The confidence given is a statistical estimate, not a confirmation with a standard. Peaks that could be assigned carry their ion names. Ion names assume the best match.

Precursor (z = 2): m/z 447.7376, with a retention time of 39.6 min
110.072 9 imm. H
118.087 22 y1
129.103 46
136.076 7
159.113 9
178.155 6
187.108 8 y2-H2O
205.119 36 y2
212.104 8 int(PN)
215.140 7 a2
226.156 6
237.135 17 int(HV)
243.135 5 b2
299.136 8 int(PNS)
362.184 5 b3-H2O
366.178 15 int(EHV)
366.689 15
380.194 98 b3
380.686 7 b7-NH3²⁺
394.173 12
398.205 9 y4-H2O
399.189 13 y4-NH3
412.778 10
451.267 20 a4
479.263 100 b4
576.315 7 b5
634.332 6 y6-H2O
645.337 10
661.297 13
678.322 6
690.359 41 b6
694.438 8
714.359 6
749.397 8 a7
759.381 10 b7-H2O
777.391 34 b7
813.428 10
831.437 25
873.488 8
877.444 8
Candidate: LEHVPNSV (confident, 99%)
Modified residues: none; Monoisotopic mass: 893.4607 Da; Error: -0.0 ppm; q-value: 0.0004; Source protein: Pre-mRNA-processing factor 6 (PRPF6, O94906); Neutral mass: 893.461 Da; Stretches of unproven order: L1-E2

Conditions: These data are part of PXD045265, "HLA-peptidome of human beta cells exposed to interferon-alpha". The sample analysed here came from Homo sapiens. Immunopeptidomics of the human ECN90 beta-cell line, resting or exposed to interferon-alpha, to see how the cytokine changes the HLA class I peptide repertoire. Only interferon-alpha-treated runs are present in this subset, with biological replicates split into odd and even HPLC fractions. The spectra come from peptides that were not subjected to protease digestion. Source instrument: Q Exactive HF.